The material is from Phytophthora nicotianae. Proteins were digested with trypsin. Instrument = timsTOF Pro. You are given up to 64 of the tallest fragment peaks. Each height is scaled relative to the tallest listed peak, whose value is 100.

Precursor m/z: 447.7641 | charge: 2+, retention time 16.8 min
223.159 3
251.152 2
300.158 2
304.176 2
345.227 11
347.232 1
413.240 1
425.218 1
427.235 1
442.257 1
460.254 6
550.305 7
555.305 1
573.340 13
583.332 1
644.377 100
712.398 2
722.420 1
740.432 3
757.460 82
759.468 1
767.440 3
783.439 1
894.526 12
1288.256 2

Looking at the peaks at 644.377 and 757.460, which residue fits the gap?
A difference of 113.083 is observed; it matches leucine or isoleucine (L/I), residue mass 113.084.

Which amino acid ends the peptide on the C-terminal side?
The residue is arginine (R).

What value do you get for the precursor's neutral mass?
Subtract 1.00728 from the m/z and multiply the result by 2: 893.514 Da.

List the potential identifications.
HLALDLGR, 99%

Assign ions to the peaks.
a2 = 223.159, b2 = 251.152, int ALD = 300.158, b3-H2O = 304.176, y3 = 345.227, int LALD = 413.240, y4 = 460.254, b5 = 550.305, y5 = 573.340, y6 = 644.377, y7-NH3 = 740.432, y7 = 757.460, parent = 894.526